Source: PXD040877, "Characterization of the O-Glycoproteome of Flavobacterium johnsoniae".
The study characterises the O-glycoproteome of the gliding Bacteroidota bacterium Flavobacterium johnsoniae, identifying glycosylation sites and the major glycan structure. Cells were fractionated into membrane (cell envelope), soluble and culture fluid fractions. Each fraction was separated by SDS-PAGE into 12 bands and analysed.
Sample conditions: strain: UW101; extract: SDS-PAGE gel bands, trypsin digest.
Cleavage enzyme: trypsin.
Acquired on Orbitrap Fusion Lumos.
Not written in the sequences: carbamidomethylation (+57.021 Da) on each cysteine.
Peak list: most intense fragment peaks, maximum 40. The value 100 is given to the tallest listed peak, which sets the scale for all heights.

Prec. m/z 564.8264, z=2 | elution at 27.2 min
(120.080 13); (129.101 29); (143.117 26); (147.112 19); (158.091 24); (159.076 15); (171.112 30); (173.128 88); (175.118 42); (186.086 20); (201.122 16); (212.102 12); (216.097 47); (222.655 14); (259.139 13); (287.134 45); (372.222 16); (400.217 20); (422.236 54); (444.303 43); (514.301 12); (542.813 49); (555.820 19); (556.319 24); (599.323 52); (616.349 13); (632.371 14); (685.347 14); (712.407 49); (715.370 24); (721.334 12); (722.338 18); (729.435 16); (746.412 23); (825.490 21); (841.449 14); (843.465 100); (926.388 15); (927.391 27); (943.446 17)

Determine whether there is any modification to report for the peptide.
No, none to report.

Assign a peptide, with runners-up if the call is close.
TGGALLGDRIR
Estimated confidence: very high, 99%

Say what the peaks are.
175.118 = y1 | 444.303 = y3 | 616.349 = y5 | 729.435 = y6 | 514.301 = y10²⁺ | 159.076 = b2 | 216.097 = b3 | 287.134 = b4 | 400.217 = b5 | 685.347 = b8 | 841.449 = b9 | 158.091 = y1-NH3 | 599.323 = y5-NH3 | 712.407 = y6-NH3 | 825.490 = y7-NH3 | 259.139 = a4 | 372.222 = a5 | 555.820 = precursor-H2O²⁺ | 143.117 = int. LG-CO | 171.112 = int. LG | 186.086 = int. GGA | 556.319 = precursor-H2O²⁺ iso1

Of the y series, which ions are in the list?
y1, y3, y5, y6 and y10.

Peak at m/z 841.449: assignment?
The peak at m/z 841.449 is assigned to b9, which represents the first 9 residues (TGGALLGDR), charge 1+.